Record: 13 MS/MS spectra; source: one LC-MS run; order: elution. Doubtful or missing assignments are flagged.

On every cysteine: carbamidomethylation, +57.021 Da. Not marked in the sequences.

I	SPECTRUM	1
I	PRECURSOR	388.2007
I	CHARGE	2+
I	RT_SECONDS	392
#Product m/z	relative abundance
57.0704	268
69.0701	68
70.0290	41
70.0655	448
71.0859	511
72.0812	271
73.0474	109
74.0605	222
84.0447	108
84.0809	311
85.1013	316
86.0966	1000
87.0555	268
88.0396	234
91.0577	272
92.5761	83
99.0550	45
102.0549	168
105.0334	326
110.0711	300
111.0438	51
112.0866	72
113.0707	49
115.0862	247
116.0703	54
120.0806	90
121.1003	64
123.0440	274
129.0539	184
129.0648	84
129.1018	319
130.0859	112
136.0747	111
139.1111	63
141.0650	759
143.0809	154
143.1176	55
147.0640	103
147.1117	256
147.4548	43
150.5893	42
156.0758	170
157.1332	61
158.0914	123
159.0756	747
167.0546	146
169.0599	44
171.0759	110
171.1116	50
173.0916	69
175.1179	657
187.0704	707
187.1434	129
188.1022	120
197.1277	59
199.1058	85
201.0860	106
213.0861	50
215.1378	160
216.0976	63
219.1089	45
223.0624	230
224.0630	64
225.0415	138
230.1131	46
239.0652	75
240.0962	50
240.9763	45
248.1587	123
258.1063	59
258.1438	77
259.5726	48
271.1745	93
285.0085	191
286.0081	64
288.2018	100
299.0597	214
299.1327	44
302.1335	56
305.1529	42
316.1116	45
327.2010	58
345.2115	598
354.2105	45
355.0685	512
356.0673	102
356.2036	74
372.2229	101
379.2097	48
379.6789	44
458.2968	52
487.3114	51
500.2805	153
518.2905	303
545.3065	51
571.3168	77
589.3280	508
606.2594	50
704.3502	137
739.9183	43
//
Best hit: ADAETLR
Estimated probability: 70%
Runners-up: something unlisted (prob. 30%)
Observed mass: 774.387 Da
Fragment assignments: 74.0605 imm(T) | 84.0447 imm(E-H2O) | 86.0966 imm(L/I) | 88.0396 imm(D) | 102.0549 imm(E) | 112.0866 imm(R-NH3) | 158.0914 y1-NH3 | 159.0756 a2 | 169.0599 b2-H2O | 175.1179 y1 | 187.0704 b2 | 230.1131 a3 | 240.0962 b3-H2O | 258.1063 b3 | 271.1745 y2-NH3 | 288.2018 y2 | 302.1335 AET internal | 316.1116 DAE internal | 372.2229 y3-NH3 | 500.2805 y4-H2O | 518.2905 y4 | 571.3168 y5-H2O | 589.3280 y5 | 704.3502 y6

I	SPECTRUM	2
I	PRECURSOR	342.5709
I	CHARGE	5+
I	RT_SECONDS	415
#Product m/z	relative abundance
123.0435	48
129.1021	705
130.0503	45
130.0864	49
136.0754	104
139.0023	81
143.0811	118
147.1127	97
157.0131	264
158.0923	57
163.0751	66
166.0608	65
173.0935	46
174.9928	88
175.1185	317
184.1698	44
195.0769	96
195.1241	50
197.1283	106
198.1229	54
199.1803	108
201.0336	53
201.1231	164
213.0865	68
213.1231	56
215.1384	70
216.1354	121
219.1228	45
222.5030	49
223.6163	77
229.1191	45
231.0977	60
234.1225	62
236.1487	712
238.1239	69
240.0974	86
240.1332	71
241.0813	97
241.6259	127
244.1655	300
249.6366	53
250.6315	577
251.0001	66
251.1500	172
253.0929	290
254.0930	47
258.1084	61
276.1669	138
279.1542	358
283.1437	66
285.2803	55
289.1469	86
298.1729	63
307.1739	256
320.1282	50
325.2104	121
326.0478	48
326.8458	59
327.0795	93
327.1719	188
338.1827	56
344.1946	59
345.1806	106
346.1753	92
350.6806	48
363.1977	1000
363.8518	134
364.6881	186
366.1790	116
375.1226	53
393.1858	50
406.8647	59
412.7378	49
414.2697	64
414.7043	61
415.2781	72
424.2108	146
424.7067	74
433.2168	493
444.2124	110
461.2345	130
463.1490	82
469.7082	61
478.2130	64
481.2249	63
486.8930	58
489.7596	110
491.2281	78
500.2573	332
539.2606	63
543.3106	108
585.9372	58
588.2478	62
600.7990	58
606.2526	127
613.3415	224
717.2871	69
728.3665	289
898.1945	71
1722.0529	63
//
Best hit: SKEEQELHDIHSTR
Estimated probability: 99%
Molecular formula: C70H113N23O27 | Matched intensity: 46% | Protein: Neuronal membrane glycoprotein M6-a (GPM6A, P51674) | Observed mass: 1707.818 Da | Order not fixed by the main ion series: S1-K2, E4-E6
Fragment assignments: 158.0923 y1-NH3 | 173.0935 b3 2+ | 175.1185 y1 | 198.1229 b2-H2O | 201.1231 DI-CO internal | 216.1354 b2 | 229.1191 DI internal | 240.0974 EQ-H2O internal | 241.6259 y4-H2O 2+ | 250.6315 y4 2+ | 251.1500 LH internal | 253.0929 HD internal | 258.1084 EQ internal | 276.1669 y2 | 289.1469 y7 3+ | 298.1729 y5-H2O 2+ | 307.1739 y5 2+ | 326.8458 y8 3+ | 338.1827 IHS internal | 345.1806 b3 | 346.1753 y3-NH3 | 363.1977 y3 | 364.6881 y6 2+ | 366.1790 LHD internal | 424.2108 y7-H2O 2+ | 424.7067 y7-NH3 2+ | 433.2168 y7 2+ | 489.7596 y8 2+ | 491.2281 b8 2+ | 500.2573 y4 | 613.3415 y5 | 728.3665 y6

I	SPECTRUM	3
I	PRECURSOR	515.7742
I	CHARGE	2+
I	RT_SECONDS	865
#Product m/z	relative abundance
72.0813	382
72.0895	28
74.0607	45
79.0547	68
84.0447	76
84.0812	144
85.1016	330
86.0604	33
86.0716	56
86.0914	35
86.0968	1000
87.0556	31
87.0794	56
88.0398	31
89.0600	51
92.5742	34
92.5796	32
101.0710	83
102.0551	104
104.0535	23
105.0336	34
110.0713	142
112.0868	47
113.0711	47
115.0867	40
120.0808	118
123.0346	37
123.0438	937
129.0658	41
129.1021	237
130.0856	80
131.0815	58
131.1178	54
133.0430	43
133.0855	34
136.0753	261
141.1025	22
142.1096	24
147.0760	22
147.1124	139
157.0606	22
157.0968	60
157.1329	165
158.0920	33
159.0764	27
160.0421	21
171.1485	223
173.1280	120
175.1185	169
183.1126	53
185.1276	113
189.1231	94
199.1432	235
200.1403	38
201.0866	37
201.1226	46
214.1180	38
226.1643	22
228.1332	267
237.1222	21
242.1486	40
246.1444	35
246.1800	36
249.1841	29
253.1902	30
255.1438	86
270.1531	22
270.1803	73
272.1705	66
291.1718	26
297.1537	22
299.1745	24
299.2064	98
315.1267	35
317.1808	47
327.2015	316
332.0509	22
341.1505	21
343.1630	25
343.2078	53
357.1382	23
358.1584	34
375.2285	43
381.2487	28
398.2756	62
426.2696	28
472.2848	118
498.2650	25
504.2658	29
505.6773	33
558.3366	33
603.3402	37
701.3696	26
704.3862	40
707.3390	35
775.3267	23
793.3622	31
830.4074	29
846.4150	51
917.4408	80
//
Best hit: IAENVEEVK
Estimated probability: 99%
Molecular formula: C44H75N11O17 | Matched intensity: 32% | Protein: Syntaxin-1A (STX1A, Q16623) | Observed mass: 1029.534 Da | Order not fixed by the main ion series: E3-N4
Fragment assignments: 72.0813 imm(V) | 84.0447 imm(E-H2O) | 84.0812 imm(K-NH3) | 86.0968 imm(L/I) | 87.0556 imm(N) | 102.0551 imm(E) | 129.1021 y1-H2O | 130.0856 y1-NH3 | 147.1124 y1 | 157.1329 a2 | 185.1276 b2 | 246.1800 y2 | 315.1267 AEN internal | 358.1584 VEE internal | 375.2285 y3 | 504.2658 y4 | 603.3402 y5 | 846.4150 y7 | 917.4408 y8

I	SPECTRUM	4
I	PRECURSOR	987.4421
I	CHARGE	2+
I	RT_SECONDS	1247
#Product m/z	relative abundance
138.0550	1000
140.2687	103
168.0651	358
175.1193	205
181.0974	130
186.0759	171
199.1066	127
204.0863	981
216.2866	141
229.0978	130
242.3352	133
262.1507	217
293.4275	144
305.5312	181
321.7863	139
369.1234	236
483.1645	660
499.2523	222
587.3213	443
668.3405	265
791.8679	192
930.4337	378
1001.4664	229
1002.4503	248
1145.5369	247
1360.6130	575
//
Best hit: EPCGGLGGTGSAGGGGDANGGLR
Estimated probability: 90%
Molecular formula: C76H124N28O32S | Matched intensity: 42% | Protein: Hyaluronan and proteoglycan link protein 4 (HAPLN4, Q86UW8) | Observed mass: 1972.870 Da | Order not fixed by the main ion series: E1-L6, G7-T9, G10-S11, G13-D17, A18-L22
Fragment assignments: 175.1193 y1 | 199.1066 a2 | 369.1234 b3-H2O | 483.1645 b5-H2O | 499.2523 y5-NH3 | 587.3213 y6 | 930.4337 y11 | 1001.4664 y12 | 1145.5369 y14 | 1360.6130 y17

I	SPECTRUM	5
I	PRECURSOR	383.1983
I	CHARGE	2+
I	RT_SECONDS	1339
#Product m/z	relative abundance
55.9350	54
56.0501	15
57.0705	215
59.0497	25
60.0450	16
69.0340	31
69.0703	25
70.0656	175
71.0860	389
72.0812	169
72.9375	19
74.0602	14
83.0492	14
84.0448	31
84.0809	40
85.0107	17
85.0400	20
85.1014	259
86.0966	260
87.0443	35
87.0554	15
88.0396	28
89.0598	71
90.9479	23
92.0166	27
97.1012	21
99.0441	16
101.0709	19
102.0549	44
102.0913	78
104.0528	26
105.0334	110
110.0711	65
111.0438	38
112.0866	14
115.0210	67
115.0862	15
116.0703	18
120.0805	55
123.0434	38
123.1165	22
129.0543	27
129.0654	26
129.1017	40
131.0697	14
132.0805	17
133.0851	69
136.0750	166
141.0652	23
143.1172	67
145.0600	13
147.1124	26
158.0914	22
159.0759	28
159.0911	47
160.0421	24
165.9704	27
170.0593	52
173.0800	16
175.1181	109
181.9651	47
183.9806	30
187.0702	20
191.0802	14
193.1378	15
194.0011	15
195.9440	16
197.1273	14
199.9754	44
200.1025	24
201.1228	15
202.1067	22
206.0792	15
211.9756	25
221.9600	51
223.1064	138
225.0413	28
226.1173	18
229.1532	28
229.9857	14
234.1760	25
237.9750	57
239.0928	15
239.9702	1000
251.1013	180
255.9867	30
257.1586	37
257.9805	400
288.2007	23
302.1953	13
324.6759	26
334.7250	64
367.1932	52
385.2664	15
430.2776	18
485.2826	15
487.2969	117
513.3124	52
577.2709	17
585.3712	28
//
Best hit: DYGAALR
Estimated probability: 90%
Molecular formula: C33H52N10O11 | Matched intensity: 15% | Protein: Protein tweety homolog 1 (TTYH1, Q9H313) | Observed mass: 764.382 Da | Order not fixed by the main ion series: D1-Y2
Fragment assignments: 86.0966 imm(L/I) | 88.0396 a1 | 112.0866 imm(R-NH3) | 136.0750 imm(Y) | 158.0914 y1-NH3 | 175.1181 y1 | 251.1013 a2 | 288.2007 y2 | 430.2776 y4 | 487.2969 y5

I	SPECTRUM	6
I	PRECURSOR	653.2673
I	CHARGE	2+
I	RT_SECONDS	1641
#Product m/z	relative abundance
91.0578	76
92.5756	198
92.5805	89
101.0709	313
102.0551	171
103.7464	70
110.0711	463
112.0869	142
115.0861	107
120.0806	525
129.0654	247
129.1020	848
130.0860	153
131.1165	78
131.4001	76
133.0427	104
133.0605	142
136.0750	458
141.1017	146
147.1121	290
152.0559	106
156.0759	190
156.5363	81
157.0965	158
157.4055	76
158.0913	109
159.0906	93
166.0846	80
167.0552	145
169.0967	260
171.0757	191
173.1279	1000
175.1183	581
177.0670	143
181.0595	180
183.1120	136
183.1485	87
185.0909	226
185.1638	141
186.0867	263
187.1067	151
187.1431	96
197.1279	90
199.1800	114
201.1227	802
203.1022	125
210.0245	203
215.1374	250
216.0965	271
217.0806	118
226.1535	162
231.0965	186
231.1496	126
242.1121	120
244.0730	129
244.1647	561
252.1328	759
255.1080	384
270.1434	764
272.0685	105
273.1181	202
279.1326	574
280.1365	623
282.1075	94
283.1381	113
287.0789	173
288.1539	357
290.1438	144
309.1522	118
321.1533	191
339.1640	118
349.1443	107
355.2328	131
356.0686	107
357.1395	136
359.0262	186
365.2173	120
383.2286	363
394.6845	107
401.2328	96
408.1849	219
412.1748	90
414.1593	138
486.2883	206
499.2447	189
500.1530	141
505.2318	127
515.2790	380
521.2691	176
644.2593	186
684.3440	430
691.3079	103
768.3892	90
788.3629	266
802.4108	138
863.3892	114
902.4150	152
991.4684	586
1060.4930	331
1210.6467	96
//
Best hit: QCDNPWNTDR
Estimated probability: 90%
Molecular formula: C52H76N18O20S | Matched intensity: 13% | Protein: Sodium- and chloride-dependent GABA transporter 1 (SLC6A1, P30531) | Observed mass: 1304.520 Da | Order not fixed by the main ion series: Q1-D3, N7-T8
Fragment assignments: 101.0709 a1 | 112.0869 imm(R-NH3) | 133.0427 imm(C(cam)) | 158.0913 y1-NH3 | 159.0906 imm(W) | 175.1183 y1 | 272.0685 b2-NH3 | 273.1181 y2-NH3 | 290.1438 y2 | 394.6845 y6 2+ | 500.1530 b4-H2O | 505.2318 y4 | 644.2593 p-H2O 2+ | 691.3079 y5 | 788.3629 y6 | 902.4150 y7

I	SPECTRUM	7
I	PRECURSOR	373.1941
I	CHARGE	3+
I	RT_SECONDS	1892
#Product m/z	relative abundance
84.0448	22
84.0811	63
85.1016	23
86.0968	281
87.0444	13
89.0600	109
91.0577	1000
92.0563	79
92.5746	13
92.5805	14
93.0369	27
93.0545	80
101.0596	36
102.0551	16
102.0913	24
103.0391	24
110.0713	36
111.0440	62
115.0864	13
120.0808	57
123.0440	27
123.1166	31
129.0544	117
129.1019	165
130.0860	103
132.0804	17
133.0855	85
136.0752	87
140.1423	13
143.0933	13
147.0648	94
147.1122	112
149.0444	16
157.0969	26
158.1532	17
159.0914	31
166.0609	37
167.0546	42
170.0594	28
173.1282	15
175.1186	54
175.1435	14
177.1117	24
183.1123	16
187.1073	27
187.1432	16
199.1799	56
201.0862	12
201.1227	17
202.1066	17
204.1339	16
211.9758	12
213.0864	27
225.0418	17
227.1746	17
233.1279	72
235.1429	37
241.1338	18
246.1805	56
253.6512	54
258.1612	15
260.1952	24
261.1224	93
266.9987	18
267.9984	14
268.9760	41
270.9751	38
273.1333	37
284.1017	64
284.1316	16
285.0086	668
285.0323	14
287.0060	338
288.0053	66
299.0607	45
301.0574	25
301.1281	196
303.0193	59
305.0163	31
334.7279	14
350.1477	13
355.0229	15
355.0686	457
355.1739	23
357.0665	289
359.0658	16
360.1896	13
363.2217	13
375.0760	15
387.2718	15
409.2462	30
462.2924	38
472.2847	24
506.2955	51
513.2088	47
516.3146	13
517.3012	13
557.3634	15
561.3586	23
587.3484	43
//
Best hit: YHPDVPYVK
Estimated probability: 90%
Molecular formula: C54H76N12O14 | Matched intensity: 16% | Protein: Band 3 anion transport protein (SLC4A1, P02730) | Observed mass: 1116.560 Da | Order not fixed by the main ion series: Y1-H2, P3-D4
Fragment assignments: 84.0811 imm(K-NH3) | 110.0713 imm(H) | 129.1019 y1-H2O | 130.0860 y1-NH3 | 136.0752 imm(Y) | 147.1122 y1 | 246.1805 y2 | 253.6512 y4 2+ | 273.1333 a2 | 301.1281 b2 | 409.2462 y3 | 506.2955 y4 | 513.2088 b4

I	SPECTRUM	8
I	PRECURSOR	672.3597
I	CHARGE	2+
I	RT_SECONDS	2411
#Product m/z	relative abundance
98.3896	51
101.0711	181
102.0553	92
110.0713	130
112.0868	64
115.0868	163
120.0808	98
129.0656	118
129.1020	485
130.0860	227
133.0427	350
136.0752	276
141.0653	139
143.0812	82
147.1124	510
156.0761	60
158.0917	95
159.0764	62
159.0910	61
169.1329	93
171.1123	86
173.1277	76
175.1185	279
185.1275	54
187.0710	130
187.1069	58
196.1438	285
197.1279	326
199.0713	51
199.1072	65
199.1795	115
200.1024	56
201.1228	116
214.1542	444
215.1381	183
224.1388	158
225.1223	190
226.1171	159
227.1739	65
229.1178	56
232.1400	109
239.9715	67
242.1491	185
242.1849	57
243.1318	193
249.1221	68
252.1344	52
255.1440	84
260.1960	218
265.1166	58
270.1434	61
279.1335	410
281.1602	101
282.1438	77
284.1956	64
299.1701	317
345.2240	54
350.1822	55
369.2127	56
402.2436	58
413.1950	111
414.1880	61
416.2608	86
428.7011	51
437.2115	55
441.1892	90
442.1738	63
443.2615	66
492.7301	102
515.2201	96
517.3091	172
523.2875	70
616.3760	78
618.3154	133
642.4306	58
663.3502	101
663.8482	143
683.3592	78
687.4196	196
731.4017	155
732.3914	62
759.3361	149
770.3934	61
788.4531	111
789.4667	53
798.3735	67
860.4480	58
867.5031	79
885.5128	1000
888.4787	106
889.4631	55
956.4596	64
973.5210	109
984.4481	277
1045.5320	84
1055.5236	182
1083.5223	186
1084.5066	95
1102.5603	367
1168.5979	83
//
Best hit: QLGCPTAVTAIGR
Estimated probability: 99%
Molecular formula: C56H98N18O18S | Matched intensity: 39% | Protein: Scavenger receptor cysteine-rich type 1 protein M130 (CD163, Q86VB7) | Observed mass: 1342.705 Da | Order not fixed by the main ion series: Q1-L2
Fragment assignments: 101.0711 a1 | 112.0868 imm(R-NH3) | 133.0427 imm(C(cam)) | 158.0917 y1-NH3 | 175.1185 y1 | 214.1542 a2 | 224.1388 b2-H2O | 225.1223 b2-NH3 | 232.1400 y2 | 242.1491 b2 | 252.1344 PTA-H2O internal | 270.1434 PTA internal | 281.1602 b3-H2O | 282.1438 b3-NH3 | 299.1701 b3 | 345.2240 y3 | 369.2127 PTAV internal | 416.2608 y4 | 441.1892 b4-H2O | 442.1738 b4-NH3 | 443.2615 y9 2+ | 517.3091 y5 | 616.3760 y6 | 663.3502 p-H2O 2+ | 663.8482 p-NH3 2+ | 687.4196 y7 | 788.4531 y8 | 867.5031 y9-H2O | 885.5128 y9 | 1045.5320 y10 | 1102.5603 y11

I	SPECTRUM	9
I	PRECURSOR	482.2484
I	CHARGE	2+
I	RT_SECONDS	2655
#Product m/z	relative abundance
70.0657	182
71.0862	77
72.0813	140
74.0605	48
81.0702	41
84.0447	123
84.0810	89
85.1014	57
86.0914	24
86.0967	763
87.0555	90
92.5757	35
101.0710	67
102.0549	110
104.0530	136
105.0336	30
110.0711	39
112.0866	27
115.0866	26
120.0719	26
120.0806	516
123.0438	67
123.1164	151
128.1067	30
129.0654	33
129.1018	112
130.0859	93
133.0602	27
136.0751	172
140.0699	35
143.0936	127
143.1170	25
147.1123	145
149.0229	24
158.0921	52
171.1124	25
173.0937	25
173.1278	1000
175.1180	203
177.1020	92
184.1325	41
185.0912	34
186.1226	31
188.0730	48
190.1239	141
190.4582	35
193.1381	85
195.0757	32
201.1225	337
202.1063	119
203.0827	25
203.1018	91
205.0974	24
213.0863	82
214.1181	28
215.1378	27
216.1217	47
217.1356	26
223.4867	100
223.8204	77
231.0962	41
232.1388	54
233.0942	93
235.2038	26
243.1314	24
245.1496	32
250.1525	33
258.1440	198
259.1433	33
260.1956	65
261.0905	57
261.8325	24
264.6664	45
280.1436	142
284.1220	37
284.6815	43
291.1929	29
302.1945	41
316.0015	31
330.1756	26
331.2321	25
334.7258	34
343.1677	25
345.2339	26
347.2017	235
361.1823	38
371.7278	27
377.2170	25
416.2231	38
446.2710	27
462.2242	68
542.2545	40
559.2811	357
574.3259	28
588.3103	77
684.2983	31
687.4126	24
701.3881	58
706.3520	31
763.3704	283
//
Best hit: SLGFPDATR
Estimated probability: 99%
Molecular formula: C42H66N12O14 | Matched intensity: 53% | Protein: Hyaluronan and proteoglycan link protein 4 (HAPLN4, Q86UW8) | Observed mass: 962.482 Da | Order not fixed by the main ion series: S1-L2, A7-T8
Fragment assignments: 70.0657 imm(P) | 74.0605 imm(T) | 86.0967 imm(L/I) | 112.0866 imm(R-NH3) | 120.0806 imm(F) | 143.1170 LG-CO internal | 158.0921 y1-NH3 | 171.1124 LG internal | 173.1278 a2 | 175.1180 y1 | 177.1020 GF-CO internal | 185.0912 PD-CO internal | 201.1225 b2 | 205.0974 GF internal | 213.0863 PD internal | 258.1440 b3 | 280.1436 y5 2+ | 284.1220 PDA internal | 330.1756 y3-NH3 | 347.2017 y3 | 462.2242 y4 | 542.2545 y5-NH3 | 559.2811 y5 | 706.3520 y6 | 763.3704 y7

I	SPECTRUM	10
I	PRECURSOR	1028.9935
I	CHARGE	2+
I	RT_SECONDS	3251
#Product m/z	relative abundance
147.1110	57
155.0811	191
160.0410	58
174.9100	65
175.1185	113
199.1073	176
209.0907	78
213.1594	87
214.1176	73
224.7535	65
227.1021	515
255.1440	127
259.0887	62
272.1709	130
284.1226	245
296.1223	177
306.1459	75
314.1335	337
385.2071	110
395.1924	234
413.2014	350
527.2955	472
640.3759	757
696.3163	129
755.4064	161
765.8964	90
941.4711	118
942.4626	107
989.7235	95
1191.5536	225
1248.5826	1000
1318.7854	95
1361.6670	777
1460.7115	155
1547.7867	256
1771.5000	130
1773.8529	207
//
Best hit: GPEPESVIGYSGEDLPSAPR
Estimated probability: 99%
Molecular formula: C89H137N23O33 | Matched intensity: 84% | Protein: Isoform 4 of Neurofascin (NFASC, O94856-4) | Observed mass: 2055.972 Da | Order not fixed by the main ion series: G1-P2, P4-E5, Y10-S11, G12-E13, P16-A18
Fragment assignments: 155.0811 b2 | 175.1185 y1 | 199.1073 PE-CO internal | 209.0907 PE-H2O internal | 213.1594 VI internal | 227.1021 PE internal | 255.1440 y2-NH3 | 272.1709 y2 | 284.1226 b3 | 296.1223 PES-H2O internal | 314.1335 PES internal | 413.2014 PESV internal | 527.2955 y5 | 640.3759 y6 | 696.3163 b7 | 755.4064 y7 | 941.4711 y9 | 1191.5536 y11 | 1248.5826 y12 | 1361.6670 y13 | 1460.7115 y14 | 1547.7867 y15 | 1773.8529 y17

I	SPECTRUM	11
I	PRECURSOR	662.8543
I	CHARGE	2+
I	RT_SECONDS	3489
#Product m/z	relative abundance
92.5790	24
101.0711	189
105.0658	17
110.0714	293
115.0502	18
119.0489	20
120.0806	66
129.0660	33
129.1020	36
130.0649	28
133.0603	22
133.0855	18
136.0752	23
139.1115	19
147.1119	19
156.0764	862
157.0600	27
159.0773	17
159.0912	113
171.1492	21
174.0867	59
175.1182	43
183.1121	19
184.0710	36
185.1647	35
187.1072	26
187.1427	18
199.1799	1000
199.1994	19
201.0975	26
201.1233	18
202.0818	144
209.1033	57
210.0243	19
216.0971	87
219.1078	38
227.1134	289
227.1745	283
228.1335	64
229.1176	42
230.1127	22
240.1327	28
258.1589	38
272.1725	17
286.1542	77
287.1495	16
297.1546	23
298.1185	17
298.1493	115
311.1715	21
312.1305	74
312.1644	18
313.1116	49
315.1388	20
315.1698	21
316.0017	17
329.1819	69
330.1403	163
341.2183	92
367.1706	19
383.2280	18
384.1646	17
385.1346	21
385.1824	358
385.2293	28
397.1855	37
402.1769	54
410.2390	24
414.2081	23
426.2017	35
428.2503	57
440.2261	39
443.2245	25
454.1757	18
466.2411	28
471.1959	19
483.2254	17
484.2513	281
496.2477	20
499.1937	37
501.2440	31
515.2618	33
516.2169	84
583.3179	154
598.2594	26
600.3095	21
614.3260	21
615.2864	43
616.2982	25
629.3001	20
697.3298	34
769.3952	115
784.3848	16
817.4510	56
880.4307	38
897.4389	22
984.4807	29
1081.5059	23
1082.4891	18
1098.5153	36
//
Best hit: unidentified
Observed mass: 1323.694 Da

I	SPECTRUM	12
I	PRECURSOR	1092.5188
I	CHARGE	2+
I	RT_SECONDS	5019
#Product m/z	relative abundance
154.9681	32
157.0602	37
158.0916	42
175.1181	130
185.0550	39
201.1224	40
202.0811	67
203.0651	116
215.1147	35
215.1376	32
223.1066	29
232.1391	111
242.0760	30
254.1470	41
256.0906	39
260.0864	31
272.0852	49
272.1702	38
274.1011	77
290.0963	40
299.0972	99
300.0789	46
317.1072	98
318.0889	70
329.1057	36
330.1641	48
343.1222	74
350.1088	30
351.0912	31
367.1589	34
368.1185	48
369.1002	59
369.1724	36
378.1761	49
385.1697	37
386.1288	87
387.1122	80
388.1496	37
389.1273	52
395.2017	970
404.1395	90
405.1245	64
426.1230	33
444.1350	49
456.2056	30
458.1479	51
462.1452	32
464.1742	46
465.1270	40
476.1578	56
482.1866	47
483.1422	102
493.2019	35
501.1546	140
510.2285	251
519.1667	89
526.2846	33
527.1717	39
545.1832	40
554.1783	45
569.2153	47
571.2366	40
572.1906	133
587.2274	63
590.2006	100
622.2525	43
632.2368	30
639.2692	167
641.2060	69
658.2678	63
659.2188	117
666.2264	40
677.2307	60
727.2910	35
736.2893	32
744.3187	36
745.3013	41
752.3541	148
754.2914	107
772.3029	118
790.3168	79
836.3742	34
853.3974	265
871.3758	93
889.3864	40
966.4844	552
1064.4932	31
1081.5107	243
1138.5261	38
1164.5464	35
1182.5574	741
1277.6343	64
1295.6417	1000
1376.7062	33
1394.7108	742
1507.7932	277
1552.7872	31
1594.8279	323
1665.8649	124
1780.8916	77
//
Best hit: GGSDSDASLVITDLTLEDYGR
Estimated probability: 99%
Molecular formula: C91H146N24O38 | Matched intensity: 81% | Protein: Hyaluronan and proteoglycan link protein 1 (HAPLN1, P10915) | Observed mass: 2183.023 Da | Order not fixed by the main ion series: G1-S3
Fragment assignments: 158.0916 y1-NH3 | 175.1181 y1 | 185.0550 SD-H2O internal | 201.1224 SL internal | 202.0811 b3 | 203.0651 SD internal | 215.1147 y2-NH3 | 215.1376 IT internal | 232.1391 y2 | 242.0760 GSD-H2O internal | 256.0906 SDA-H2O internal | 260.0864 GSD internal | 272.0852 SDS-H2O internal | 274.1011 SDA internal | 290.0963 SDS internal | 299.0972 b4-H2O | 300.0789 DSD-H2O internal | 317.1072 b4 | 318.0889 DSD internal | 330.1641 ITD internal | 378.1761 y3-NH3 | 386.1288 b5-H2O | 389.1273 DSDA internal | 395.2017 y3 | 404.1395 b5 | 405.1245 SDSD internal | 493.2019 y4-NH3 | 501.1546 b6-H2O | 510.2285 y4 | 519.1667 b6 | 572.1906 b7-H2O | 590.2006 b7 | 639.2692 y5 | 659.2188 b8-H2O | 677.2307 b8 | 752.3541 y6 | 772.3029 b9-H2O | 790.3168 b9 | 836.3742 y7-NH3 | 853.3974 y7 | 871.3758 b10-H2O | 889.3864 b10 | 966.4844 y8 | 1064.4932 y9-NH3 | 1081.5107 y9 | 1164.5464 y10-H2O | 1182.5574 y10 | 1277.6343 y11-H2O | 1295.6417 y11 | 1376.7062 y12-H2O | 1394.7108 y12 | 1507.7932 y13 | 1594.8279 y14 | 1665.8649 y15 | 1780.8916 y16

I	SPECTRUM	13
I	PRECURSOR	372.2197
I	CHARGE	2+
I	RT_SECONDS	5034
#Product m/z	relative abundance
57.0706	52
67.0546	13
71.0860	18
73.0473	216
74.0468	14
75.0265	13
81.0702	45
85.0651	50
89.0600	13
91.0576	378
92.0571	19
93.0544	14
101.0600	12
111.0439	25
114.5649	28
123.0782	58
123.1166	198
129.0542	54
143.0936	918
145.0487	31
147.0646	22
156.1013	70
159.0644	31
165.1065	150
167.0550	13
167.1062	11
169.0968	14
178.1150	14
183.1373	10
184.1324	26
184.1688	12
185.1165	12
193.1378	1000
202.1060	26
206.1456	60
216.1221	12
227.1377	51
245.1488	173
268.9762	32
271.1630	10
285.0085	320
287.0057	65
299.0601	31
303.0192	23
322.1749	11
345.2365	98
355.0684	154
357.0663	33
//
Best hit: no peptide assigned
Observed mass: 742.425 Da

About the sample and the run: The sample originates from Homo sapiens. Extracellular vesicles were isolated from post-mortem prefrontal cortex of Alzheimer's disease patients and non-demented controls (pools of four donors each) and separated into enriched-small and enriched-large vesicle fractions. Two enzymatic brain dissociation protocols (papain versus collagenase) were compared for vesicle integrity, and label-free proteomics characterised disease- and size-specific protein content. Experimental condition: material: brain-derived extracellular vesicles (prefrontal cortex, post-mortem); clinical group: Alzheimer's disease; extract: enriched-small extracellular vesicles; brain dissociation enzyme: collagenase. The proteins had been digested by trypsin. The instrument was Q Exactive, and the fragmentation method was HCD.